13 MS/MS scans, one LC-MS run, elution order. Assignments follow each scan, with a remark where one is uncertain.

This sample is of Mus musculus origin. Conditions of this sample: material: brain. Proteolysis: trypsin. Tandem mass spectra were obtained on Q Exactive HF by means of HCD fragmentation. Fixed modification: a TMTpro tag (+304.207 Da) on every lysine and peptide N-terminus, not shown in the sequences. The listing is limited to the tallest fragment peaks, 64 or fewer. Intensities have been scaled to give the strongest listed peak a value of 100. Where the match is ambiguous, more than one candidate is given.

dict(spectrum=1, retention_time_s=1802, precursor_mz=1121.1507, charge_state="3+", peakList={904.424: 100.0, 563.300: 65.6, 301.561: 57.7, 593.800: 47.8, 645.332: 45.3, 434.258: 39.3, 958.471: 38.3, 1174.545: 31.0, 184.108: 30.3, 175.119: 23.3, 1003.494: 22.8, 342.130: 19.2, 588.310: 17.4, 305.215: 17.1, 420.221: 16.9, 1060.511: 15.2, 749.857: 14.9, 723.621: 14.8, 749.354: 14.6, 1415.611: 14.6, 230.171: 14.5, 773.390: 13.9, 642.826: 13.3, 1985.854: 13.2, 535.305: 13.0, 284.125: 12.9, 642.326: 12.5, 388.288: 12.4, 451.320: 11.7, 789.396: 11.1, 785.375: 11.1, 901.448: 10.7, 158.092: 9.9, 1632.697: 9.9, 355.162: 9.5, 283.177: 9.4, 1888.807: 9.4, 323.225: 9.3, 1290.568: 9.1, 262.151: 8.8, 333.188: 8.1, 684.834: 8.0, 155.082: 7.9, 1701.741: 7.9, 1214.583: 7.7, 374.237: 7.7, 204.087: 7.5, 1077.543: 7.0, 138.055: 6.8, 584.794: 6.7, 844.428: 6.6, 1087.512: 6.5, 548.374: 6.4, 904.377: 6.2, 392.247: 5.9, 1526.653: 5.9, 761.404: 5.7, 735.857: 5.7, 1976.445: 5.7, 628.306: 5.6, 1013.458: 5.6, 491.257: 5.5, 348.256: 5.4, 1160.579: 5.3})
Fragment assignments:
155.082 int(PG)
158.092 y1-NH3
175.119 y1
262.151 y2
284.125 int(PGE)
305.215 tag ion
333.188 y3
342.130 int(PED)
355.162 int(APGE)
420.221 y4
434.258 b1
491.257 y5
535.305 a2
563.300 b2
588.310 y6
628.306 y7-NH3
645.332 y7
761.404 a4
773.390 y8
789.396 b4
844.428 y9
901.448 y10
904.424 b5
958.471 y11
1003.494 b6
1060.511 b7
1087.512 y12
1174.545 y13
1214.583 b9-CH4SO
1415.611 y16-H3PO4
Top hit: EEPEDVGM(ox)APGEASQGS(ph)DSEGGAQGPASASR picked at isotope +1
Assignment confidence: good
Runners-up: EEPEDVGM(ox)APGEAS(ph)QGSDSEGGAQGPASASR picked at isotope +1 (speculative)
Same sequence; the site is what is uncertain.
Modified residues: oxidation on M8 and phosphorylation on S17; Chemical formula: C124[13C]7H208N37[15N]2O60PS

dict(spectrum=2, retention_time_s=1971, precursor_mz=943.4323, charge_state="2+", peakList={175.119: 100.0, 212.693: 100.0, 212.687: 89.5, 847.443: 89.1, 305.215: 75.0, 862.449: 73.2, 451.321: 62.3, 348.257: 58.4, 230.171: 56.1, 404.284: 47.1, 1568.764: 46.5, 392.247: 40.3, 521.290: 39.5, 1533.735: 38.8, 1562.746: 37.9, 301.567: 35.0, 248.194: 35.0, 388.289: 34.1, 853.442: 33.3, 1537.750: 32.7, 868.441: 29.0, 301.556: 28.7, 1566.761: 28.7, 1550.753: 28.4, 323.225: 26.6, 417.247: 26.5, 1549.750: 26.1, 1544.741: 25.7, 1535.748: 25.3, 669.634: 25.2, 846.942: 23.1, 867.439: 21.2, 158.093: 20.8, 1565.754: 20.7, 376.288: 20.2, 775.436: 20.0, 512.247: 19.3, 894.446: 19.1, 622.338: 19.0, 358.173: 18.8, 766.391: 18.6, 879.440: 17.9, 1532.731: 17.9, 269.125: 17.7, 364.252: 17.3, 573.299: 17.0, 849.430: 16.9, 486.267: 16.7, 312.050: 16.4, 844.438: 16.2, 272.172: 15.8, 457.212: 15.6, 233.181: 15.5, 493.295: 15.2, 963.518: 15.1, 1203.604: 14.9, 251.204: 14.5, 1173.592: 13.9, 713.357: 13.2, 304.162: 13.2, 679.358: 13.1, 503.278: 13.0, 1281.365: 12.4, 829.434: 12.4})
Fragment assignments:
158.093 y1-NH3
175.119 y1
304.162 y2
305.215 tag ion
364.252 a1
392.247 b1
417.247 y3
486.267 y4-H3PO4
493.295 a2
503.278 b2-H2O
521.290 b2
573.299 y5-H3PO4
622.338 b3
679.358 b4
766.391 b5
849.430 b6-H2O
867.439 b6
868.441 b6 iso1
Top hit: SETGSTISM(ox)SS(ph)LER picked at isotope +1
Assignment confidence: fair
Runners-up: SETGSTISM(ox)S(ph)SLER picked at isotope +1 (speculative); SETGSTIS(ph)M(ox)SSLER picked at isotope +1 (speculative)
Same sequence; the site is what is uncertain.

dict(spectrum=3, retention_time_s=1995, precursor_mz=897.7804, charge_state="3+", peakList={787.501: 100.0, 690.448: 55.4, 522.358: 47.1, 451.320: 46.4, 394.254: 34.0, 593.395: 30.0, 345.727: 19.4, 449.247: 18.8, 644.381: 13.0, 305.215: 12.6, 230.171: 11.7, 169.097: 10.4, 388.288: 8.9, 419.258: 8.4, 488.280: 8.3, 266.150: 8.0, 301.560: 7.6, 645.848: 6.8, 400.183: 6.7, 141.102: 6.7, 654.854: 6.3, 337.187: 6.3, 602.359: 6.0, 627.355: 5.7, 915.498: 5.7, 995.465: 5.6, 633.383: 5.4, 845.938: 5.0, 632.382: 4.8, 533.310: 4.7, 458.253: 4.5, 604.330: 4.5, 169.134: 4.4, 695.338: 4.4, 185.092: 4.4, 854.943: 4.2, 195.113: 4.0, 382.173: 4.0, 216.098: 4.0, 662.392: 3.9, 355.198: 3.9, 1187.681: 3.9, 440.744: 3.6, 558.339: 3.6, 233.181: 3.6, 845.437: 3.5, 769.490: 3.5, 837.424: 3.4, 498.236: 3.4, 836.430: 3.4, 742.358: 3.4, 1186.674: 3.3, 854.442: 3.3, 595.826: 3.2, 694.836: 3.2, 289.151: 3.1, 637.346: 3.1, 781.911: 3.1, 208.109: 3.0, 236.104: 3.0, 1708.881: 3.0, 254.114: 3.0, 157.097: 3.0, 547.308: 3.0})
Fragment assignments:
141.102 int(PA-CO)
157.097 int(PS-CO)
169.097 int(PA)
185.092 int(PS)
195.113 int(PP)
216.098 int(SQ)
266.150 int(PPA)
305.215 tag ion
337.187 int(PPAA)
345.727 y4^2
394.254 y5^2
400.183 int(PSSQ)
419.258 b1
451.320 y1
458.253 b6-H3PO4^2
488.280 b2-H3PO4
498.236 b6-H2O^2
522.358 y2
593.395 y3
644.381 b3-H3PO4
690.448 y4
742.358 b3
787.501 y5
915.498 b6-H3PO4
995.465 b6-H2O
1186.674 y9
1187.681 y9 iso1
Top hit: NS(ph)RPSSPVNT(ph)PSSQPPAAK picked at isotope +1
Assignment confidence: tentative
Runners-up: NSRPSS(ph)PVNT(ph)PSSQPPAAK picked at isotope +1 (speculative); NSRPS(ph)SPVNT(ph)PSSQPPAAK picked at isotope +1 (speculative)
Same sequence; the site is what is uncertain.

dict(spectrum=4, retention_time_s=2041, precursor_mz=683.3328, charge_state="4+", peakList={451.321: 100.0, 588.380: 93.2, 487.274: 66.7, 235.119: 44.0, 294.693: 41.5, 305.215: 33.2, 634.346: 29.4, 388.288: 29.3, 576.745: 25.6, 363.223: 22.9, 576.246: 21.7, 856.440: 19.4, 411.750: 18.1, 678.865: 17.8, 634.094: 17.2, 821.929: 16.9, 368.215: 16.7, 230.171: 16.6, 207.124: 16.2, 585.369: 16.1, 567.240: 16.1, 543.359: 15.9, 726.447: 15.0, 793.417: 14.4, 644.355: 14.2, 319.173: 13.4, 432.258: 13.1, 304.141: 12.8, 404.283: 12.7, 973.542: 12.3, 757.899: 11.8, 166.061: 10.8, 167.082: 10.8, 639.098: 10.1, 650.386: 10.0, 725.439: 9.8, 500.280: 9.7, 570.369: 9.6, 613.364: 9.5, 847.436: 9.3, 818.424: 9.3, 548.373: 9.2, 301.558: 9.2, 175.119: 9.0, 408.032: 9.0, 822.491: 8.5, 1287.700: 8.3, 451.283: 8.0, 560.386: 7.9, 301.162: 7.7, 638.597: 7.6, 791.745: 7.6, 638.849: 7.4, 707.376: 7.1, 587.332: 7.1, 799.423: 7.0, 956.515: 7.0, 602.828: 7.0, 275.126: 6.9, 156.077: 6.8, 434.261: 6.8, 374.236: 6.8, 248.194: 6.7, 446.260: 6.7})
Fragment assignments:
207.124 int(PH-CO)
235.119 int(PH)
275.126 int(HH)
294.693 y2^2
305.215 tag ion
363.223 y3^2
404.283 b1
411.750 y4^2
446.260 y5-H3PO4^2
451.321 y1
487.274 b6^2
543.359 b2-NH3
560.386 b2
570.369 y2-H2O
587.332 b8^2
588.380 y2
644.355 b9^2
678.865 b10-H3PO4^2
725.439 y3
726.447 y3 iso1
757.899 b12-H3PO4^2
821.929 b13-H3PO4^2
822.491 y4
956.515 b6-NH3
973.542 b6
1287.700 b9
Top hit: VRPNSDLSNS(ph)TGQS(ph)PHHK picked at isotope +1
Assignment confidence: good
Runners-up: VRPNSDLSNST(ph)GQS(ph)PHHK picked at isotope +1 (speculative)
Same sequence; the site is what is uncertain.
Modified residues: phosphorylation on S10 and phosphorylation on S14; Chemical formula: C96[13C]14H181N31[15N]4O41P2

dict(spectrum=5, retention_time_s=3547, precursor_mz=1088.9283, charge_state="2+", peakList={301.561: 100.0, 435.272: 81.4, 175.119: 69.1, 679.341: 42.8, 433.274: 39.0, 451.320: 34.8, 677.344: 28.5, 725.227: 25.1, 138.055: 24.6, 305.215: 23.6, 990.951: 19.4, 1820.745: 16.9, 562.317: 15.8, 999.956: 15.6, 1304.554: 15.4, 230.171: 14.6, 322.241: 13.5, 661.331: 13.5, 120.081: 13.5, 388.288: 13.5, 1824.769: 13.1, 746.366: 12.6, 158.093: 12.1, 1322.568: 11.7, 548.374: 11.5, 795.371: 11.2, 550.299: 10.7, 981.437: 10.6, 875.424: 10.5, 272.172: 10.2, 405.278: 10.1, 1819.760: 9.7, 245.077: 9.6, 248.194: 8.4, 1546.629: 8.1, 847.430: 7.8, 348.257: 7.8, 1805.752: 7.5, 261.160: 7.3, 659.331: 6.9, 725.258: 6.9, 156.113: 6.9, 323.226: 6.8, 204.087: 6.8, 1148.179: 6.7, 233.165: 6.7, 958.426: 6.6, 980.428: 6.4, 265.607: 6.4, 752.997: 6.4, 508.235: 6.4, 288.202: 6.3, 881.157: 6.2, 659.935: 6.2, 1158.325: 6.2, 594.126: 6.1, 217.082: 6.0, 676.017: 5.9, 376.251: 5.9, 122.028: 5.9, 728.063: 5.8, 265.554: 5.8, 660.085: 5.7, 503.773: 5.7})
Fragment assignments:
120.081 imm. F
158.093 y1-NH3
175.119 y1
288.202 y2
305.215 tag ion
405.278 a1
433.274 b1
435.272 y3
550.299 y4
562.317 b2
659.331 b3-H2O
661.331 y5-H2O
677.344 b3
679.341 y5
746.366 b4-H3PO4
980.428 y8
981.437 y8 iso1
Top hit: QEDS(ph)QGS(ph)GEDEDFIR picked at isotope +1
Assignment confidence: firm
Modified residues: phosphorylation on S4 and phosphorylation on S7; Chemical formula: C76[13C]7H129N21[15N]2O41P2

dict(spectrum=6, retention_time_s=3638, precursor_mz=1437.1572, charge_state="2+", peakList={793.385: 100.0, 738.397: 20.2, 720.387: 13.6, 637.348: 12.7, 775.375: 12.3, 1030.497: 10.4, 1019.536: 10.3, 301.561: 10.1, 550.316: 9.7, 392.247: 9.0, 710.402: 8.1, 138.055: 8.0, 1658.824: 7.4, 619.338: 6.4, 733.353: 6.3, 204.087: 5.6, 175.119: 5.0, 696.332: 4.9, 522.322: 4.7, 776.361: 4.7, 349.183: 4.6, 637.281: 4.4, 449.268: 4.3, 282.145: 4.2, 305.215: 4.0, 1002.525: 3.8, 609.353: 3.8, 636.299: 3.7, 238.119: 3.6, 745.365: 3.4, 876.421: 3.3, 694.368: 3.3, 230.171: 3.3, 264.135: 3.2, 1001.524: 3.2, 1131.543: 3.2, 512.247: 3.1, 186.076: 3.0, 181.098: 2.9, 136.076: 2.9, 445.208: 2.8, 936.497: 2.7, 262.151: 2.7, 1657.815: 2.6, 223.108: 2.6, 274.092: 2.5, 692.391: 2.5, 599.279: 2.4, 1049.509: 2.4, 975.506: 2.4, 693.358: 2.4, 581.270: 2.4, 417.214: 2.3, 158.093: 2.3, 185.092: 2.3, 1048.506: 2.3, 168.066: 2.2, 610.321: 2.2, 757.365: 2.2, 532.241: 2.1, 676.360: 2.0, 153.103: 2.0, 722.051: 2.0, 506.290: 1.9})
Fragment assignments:
136.076 imm. Y
158.093 y1-NH3
175.119 y1
185.092 int(PS)
262.151 y2
264.135 int(PPS-H2O)
282.145 int(PPS)
305.215 tag ion
349.183 y3
392.247 b1
445.208 int(PPSY)
449.268 b2
512.247 y4
522.322 a3
532.241 int(PPSYS)
550.316 b3
581.270 y5-H2O
599.279 y5
609.353 a4
619.338 b4-H2O
637.348 b4
696.332 y6
710.402 a5
720.387 b5-H2O
738.397 b5
775.375 y7-H2O
776.361 y7-NH3
793.385 y7
876.421 y8-H3PO4
936.497 b7
1019.536 b8-H3PO4
1030.497 y10-H3PO4
1131.543 y11-H3PO4
1657.815 y17-H3PO4
1658.824 y17-H3PO4 iso1
Top hit: SGTSTPTT(ph)PGSTAITPGT(ph)PPSYSSR picked at isotope +1
Assignment confidence: tentative
Runners-up: SGTSTPTT(ph)PGSTAIT(ph)PGTPPSYSSR picked at isotope +1 (speculative)
Same sequence; the site is what is uncertain.

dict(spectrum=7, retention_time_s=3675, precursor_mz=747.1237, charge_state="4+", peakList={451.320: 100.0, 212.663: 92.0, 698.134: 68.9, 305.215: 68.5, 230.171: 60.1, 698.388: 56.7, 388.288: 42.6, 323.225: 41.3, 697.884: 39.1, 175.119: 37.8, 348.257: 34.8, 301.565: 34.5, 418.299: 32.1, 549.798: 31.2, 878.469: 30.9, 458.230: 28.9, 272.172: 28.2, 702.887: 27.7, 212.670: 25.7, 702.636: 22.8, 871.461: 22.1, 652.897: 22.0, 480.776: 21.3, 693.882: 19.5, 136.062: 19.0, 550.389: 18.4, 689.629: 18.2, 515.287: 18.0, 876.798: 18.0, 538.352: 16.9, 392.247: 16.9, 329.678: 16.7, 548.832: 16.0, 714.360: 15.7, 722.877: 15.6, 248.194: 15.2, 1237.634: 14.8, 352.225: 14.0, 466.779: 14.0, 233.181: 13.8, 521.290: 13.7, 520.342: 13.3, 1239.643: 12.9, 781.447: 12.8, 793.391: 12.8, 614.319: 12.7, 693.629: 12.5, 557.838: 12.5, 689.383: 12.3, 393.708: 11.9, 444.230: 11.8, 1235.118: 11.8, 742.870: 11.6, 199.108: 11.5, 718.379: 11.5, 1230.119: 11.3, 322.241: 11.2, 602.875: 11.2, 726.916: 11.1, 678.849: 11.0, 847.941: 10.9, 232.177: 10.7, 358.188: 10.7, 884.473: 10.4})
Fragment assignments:
305.215 tag ion
352.225 b3^2
418.299 b1
451.320 y1
480.776 b5^2
515.287 b6-H3PO4^2
550.389 y2
652.897 y9^2
781.447 y11^2
Top hit: IERQES(ph)S(ph)EQETPTRGELVK picked at isotope +1
Assignment confidence: fair

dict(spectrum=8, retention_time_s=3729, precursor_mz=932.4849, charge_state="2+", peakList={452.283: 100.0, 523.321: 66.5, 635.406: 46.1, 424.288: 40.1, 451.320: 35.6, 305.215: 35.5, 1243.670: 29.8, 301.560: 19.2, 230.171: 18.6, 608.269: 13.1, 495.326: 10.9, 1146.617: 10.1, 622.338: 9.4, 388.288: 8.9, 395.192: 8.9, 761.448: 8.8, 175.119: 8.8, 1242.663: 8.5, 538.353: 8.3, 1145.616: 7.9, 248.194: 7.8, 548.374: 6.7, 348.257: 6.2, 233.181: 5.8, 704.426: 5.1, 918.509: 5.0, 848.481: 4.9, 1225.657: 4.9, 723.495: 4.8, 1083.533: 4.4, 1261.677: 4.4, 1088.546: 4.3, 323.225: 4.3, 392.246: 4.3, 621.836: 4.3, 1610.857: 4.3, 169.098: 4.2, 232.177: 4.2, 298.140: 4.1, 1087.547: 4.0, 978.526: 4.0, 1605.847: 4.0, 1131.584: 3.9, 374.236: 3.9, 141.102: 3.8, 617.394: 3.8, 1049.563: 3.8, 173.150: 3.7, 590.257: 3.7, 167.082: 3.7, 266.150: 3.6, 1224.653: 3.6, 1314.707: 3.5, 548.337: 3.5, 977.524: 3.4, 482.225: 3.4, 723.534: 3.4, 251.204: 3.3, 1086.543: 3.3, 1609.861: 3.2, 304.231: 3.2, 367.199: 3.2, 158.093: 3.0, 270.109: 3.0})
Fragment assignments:
141.102 int(AP-CO)
169.098 int(AP)
266.150 int(APP)
298.140 int(PAE)
305.215 tag ion
395.192 int(PPAE)
424.288 a1
451.320 y1
452.283 b1
482.225 int(PPAES)
495.326 a2
523.321 b2
538.353 y2
617.394 y3-H2O
621.836 y10-H3PO4^2
622.338 y10-H3PO4^2 iso1
635.406 y3
704.426 y4-H3PO4
761.448 y5-H3PO4
848.481 y6-H3PO4
977.524 y7-H3PO4
978.526 y7-H3PO4 iso1
1145.616 y9-H3PO4
1146.617 y9-H3PO4 iso1
1242.663 y10-H3PO4
1243.670 y10-H3PO4 iso1
Top hit: FAPPAESGS(ph)PSK picked at isotope +1
Assignment confidence: good
Modified residues: phosphorylation on S9; Chemical formula: C68[13C]14H130N15[15N]4O27P

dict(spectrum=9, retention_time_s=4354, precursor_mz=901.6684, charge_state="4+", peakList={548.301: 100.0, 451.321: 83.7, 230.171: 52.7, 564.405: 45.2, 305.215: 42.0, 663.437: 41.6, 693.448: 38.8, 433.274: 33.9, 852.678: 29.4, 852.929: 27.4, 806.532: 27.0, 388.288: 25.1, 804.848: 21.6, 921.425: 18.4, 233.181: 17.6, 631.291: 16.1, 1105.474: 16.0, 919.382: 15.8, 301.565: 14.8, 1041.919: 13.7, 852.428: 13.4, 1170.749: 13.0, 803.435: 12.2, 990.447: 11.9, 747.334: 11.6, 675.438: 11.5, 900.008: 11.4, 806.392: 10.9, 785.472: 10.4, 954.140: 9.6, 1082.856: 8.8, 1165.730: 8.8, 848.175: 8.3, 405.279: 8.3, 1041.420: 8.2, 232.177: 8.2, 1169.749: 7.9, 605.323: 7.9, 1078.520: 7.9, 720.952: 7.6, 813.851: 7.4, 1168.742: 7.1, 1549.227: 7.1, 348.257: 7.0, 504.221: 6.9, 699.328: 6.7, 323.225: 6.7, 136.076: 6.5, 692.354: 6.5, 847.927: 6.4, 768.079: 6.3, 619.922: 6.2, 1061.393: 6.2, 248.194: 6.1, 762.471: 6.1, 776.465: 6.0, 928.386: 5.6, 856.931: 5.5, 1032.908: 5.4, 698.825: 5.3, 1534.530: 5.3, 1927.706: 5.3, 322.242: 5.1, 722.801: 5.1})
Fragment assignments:
136.076 imm. Y
305.215 tag ion
405.279 a1
433.274 b1
451.321 y1
548.301 b2
564.405 y2
605.323 b3
619.922 y5^2
631.291 b9-H2O^2
675.438 y3-H2O
692.354 b4
693.448 y3
776.465 y8-H3PO4^2
806.392 b5
806.532 y4
921.425 b6
990.447 b7-H2O
1105.474 b8-H2O
Top hit: QN(deam)GSNDSDRY(ph)SDNDEDS(ph)KIELK picked at isotope +1
Assignment confidence: good
Modified residues: deamidation on N2, phosphorylation on Y10 and phosphorylation on S17; Chemical formula: C124[13C]21H233N33[15N]6O62P2

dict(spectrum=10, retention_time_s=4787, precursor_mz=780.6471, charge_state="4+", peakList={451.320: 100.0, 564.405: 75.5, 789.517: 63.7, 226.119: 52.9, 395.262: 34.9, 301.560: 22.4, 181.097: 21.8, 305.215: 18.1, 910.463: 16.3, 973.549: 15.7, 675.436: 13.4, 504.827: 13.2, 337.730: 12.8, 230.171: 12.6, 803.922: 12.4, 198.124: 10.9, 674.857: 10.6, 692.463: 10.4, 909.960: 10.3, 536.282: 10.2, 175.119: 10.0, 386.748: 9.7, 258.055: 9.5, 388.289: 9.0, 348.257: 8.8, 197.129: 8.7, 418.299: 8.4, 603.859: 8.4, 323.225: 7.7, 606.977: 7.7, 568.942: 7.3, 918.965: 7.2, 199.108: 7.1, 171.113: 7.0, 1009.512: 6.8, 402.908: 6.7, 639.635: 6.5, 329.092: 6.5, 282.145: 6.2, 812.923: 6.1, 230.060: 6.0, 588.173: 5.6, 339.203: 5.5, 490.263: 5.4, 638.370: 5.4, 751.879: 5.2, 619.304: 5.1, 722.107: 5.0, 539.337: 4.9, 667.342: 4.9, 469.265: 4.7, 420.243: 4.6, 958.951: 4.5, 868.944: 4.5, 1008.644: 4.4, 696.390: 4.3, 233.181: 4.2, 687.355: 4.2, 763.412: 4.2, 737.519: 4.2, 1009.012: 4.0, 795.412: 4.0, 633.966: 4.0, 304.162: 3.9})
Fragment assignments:
171.113 int(TP-CO)
181.097 int(TP-H2O)
197.129 int(VP)
198.124 int(PQ-CO)
199.108 int(TP)
226.119 int(PQ)
305.215 tag ion
339.203 int(PQL)
386.748 y4-NH3^2
395.262 y4^2
451.320 y1
504.827 b3^2
539.337 b4-H3PO4^2
564.405 y2
603.859 b5-H3PO4^2
675.436 y3-NH3
687.355 b6-H3PO4^2
692.463 y3
737.519 b1
751.879 b7-H3PO4^2
789.517 y4
1008.644 b3
Top hit: KRDS(ph)ES(ph)ESDETPTVPQLK picked at isotope +1
Assignment confidence: fair
Runners-up: KRDS(ph)ESESDET(ph)PTVPQLK picked at isotope +1 (speculative)
Same sequence; the site is what is uncertain.

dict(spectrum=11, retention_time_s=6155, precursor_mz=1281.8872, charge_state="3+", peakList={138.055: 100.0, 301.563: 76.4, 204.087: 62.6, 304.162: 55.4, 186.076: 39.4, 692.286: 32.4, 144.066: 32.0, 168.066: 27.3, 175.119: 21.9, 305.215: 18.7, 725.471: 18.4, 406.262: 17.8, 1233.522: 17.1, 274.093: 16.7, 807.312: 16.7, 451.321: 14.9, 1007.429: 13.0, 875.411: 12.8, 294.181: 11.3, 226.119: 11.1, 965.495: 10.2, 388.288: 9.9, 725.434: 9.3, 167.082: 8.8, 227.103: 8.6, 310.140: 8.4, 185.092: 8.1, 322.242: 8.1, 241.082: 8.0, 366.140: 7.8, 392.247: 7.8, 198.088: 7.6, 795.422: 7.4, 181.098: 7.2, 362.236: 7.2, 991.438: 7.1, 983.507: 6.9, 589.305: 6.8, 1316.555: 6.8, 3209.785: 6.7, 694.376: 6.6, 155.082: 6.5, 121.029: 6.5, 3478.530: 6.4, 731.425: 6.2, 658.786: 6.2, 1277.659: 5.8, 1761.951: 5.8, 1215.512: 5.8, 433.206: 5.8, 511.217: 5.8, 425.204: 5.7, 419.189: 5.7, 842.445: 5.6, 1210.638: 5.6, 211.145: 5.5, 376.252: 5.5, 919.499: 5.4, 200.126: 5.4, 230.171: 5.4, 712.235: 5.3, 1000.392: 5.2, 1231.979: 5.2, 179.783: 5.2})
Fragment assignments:
175.119 y1
304.162 y2
305.215 tag ion
419.189 y3
658.786 y12-H2O^2
692.286 y6
694.376 b3
731.425 b4-CH4SO
795.422 b4
807.312 y7
965.495 b6-H2O
983.507 b6
1007.429 y9
1215.512 y11-H2O
1233.522 y11
1316.555 y12-H2O
Top hit: M(ox)ELTSTPS(ph)QES(ph)AGGDLQSPLTPESIN(deam)GTDDER
Assignment confidence: good
Modified residues: oxidation on M1, phosphorylation on S8, phosphorylation on S11 and deamidation on N26; Chemical formula: C144[13C]7H246N38[15N]2O70P2S

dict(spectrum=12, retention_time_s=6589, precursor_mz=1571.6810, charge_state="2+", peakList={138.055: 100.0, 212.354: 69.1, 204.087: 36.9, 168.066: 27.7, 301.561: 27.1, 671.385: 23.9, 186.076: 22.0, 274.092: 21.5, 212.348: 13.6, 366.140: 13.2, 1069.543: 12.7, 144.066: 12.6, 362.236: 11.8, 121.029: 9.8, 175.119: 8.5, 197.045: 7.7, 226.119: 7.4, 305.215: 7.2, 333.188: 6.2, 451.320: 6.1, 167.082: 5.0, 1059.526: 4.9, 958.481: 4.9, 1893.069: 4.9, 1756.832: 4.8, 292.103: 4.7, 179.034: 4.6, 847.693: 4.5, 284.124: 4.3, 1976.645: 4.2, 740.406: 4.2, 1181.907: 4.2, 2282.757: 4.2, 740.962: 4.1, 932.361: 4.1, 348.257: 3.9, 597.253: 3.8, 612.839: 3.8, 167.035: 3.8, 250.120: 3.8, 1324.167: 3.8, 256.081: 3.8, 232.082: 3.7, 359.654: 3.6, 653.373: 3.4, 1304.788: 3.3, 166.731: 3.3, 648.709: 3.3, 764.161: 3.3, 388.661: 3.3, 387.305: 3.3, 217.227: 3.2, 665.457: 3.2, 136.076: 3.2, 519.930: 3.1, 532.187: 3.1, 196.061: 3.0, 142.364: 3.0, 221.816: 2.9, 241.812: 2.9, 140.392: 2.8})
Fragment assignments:
136.076 imm. Y
175.119 y1
305.215 tag ion
333.188 y3
362.236 b1
653.373 y6-H2O
671.385 y6
740.406 y7-H3PO4
958.481 b7
1059.526 b8
1069.543 y10-H3PO4
Top hit: GPPEGSETMPYIDES(ph)PTMS(ph)PQLSAR picked at isotope +1
Assignment confidence: fair
Runners-up: GPPEGSETMPY(ph)IDESPTMS(ph)PQLSAR picked at isotope +1 (speculative)
Same sequence; the site is what is uncertain.

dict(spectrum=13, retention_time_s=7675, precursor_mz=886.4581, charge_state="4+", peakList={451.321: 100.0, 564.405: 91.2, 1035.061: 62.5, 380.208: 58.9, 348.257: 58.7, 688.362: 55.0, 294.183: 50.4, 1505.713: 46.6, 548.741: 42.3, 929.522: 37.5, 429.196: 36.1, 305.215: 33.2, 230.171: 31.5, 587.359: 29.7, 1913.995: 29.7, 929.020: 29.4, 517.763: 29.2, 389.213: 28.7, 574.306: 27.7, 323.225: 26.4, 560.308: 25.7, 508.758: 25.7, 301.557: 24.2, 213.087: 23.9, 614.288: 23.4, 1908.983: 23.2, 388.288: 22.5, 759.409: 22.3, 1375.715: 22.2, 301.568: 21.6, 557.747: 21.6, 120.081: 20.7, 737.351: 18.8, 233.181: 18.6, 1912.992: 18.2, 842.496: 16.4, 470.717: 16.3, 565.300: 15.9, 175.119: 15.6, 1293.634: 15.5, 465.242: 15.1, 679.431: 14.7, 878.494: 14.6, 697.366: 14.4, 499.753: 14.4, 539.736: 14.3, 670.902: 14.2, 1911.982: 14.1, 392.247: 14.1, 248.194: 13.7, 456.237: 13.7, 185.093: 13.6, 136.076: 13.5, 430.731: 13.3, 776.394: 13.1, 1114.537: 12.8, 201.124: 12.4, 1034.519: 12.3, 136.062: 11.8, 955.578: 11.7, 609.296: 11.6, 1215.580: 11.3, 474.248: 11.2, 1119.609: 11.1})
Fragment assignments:
136.076 imm. Y
185.093 int(DP-CO)
201.124 int(SL)
213.087 int(DP)
294.183 b3-H3PO4^2
305.215 tag ion
380.208 b5-H3PO4^2
429.196 b5^2
430.731 b6-H3PO4^2
451.321 y1
470.717 b6-H2O^2
474.248 b7-H3PO4^2
517.763 b8-H3PO4^2
557.747 b8-H2O^2
564.405 y2
574.306 b9-H3PO4^2
587.359 b3-H3PO4
614.288 b9-H2O^2
679.431 y3
688.362 b11-H3PO4^2
737.351 b11^2
759.409 b5-H3PO4
842.496 y4
878.494 y12^2
929.020 y13^2
929.522 y13^2 iso1
955.578 y5
1034.519 b8-H3PO4
1035.061 y15^2
1375.715 b11-H3PO4
Top hit: RGS(ph)GDTSSLIDPDTSLSELRDIYDLK picked at isotope +1
Assignment confidence: firm
Modified residues: phosphorylation on S3; Chemical formula: C136[13C]14H248N35[15N]4O56P